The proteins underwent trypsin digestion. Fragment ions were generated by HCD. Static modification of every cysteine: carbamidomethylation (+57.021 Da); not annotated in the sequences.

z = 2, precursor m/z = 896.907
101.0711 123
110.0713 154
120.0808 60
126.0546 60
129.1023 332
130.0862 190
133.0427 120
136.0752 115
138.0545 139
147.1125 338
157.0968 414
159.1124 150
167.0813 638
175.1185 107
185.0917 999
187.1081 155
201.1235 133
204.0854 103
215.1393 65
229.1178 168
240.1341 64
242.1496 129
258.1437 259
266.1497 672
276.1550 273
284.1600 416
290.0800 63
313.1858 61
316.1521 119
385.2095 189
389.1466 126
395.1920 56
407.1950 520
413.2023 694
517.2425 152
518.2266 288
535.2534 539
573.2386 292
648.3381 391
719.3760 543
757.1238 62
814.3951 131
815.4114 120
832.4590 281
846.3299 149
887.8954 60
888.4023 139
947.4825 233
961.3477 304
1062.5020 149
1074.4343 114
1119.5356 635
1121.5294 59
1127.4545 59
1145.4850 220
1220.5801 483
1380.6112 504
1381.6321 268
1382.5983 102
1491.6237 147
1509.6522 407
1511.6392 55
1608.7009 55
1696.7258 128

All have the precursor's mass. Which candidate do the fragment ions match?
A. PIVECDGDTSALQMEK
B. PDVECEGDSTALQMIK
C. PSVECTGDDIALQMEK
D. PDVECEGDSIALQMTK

Answer: C (PSVECTGDDIALQMEK).

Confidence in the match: near certain
Matched peaks: imm Q 101.0711 | y1-H2O 129.1023 | y1-NH3 130.0862 | imm C(cam) 133.0427 | y1 147.1125 | a2 157.0968 | int. SV-CO 159.1124 | b2-H2O 167.0813 | b2 185.0917 | int. SV 187.1081 | int. VE-CO 201.1235 | int. VE 229.1178 | int. LQ 242.1496 | y2-H2O 258.1437 | b3-H2O 266.1497 | y2 276.1550 | b3 284.1600 | int. EC 290.0800 | int. ALQ 313.1858 | int. SVE 316.1521 | a4 385.2095 | int. VEC 389.1466 | b4-H2O 395.1920 | y3 407.1950 | b4 413.2023 | y4-H2O 517.2425 | y4-NH3 518.2266 | y4 535.2534 | b5 573.2386 | y5 648.3381 | y6 719.3760 | y7 832.4590 | b8 846.3299 | precursor-H2O++ 887.8954 | y8 947.4825 | b9 961.3477 | y9 1062.5020 | b10 1074.4343 | y10 1119.5356 | b11 1145.4850 | y11 1220.5801 | y12 1380.6112 | y13 1509.6522